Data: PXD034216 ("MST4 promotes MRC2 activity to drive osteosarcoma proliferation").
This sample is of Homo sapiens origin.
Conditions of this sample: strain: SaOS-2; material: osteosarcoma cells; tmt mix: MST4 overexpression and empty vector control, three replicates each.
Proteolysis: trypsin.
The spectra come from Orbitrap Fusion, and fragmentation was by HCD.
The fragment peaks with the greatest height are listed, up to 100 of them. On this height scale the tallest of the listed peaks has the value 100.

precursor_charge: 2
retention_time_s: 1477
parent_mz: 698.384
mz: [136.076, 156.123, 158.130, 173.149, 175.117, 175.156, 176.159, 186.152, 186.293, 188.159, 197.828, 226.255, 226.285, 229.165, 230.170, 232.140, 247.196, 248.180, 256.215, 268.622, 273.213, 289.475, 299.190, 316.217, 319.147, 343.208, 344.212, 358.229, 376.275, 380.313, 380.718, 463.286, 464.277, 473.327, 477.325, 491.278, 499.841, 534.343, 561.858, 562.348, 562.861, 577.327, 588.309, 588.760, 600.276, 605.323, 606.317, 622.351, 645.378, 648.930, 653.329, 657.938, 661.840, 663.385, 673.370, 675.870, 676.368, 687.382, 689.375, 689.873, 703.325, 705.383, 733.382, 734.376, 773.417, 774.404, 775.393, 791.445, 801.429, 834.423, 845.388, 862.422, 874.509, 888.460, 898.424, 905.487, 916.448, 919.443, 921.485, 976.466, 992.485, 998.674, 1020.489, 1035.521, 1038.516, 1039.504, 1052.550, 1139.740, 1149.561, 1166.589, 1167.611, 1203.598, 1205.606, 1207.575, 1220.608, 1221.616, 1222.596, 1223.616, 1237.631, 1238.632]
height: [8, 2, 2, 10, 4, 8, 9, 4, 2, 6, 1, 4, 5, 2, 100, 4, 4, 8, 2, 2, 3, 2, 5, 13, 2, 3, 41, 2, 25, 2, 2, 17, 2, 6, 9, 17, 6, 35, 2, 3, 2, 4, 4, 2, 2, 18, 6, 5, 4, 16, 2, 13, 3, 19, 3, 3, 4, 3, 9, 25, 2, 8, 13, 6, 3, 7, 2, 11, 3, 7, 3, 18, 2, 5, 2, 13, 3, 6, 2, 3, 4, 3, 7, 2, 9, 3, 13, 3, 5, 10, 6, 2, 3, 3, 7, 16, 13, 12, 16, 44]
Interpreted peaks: 230.170 -> whole tag, 344.212 -> b1, 534.343 -> y3, 376.275 -> y1, 689.873 -> precursor-NH3++, 663.385 -> y4, 605.323 -> b3, 862.422 -> b5, 491.278 -> b2, 463.286 -> a2, 733.382 -> b4, 905.487 -> y6, 316.217 -> a1, 1052.550 -> y7, 791.445 -> y5, 689.375 -> precursor-H2O++, 477.325 -> y2, 705.383 -> a4, 1020.489 -> b7, 834.423 -> a5, 919.443 -> b6, 888.460 -> y6-NH3, 645.378 -> y4-H2O, 577.327 -> a3, 845.388 -> b5-NH3, 1035.521 -> y7-NH3
Best match: [TMT6plex]-NFNQEGTK[TMT6plex]
Chance of being right: 0.99
Alternatives: -
Modified residues: a TMT 6/10/11-plex tag on the N-terminus and a TMT 6/10/11-plex tag on K8; Molecular formula: C55[13C]8H100N14[15N]2O19; Theoretical neutral mass: 1394.7560 Da; Cleavages seen: 7 of 7; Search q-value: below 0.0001; Source protein: Kinesin-like protein KIF11 (KIF11, P52732); Protein positions: 785-792; Observed mass: 1394.753 Da; Order taken from the database: none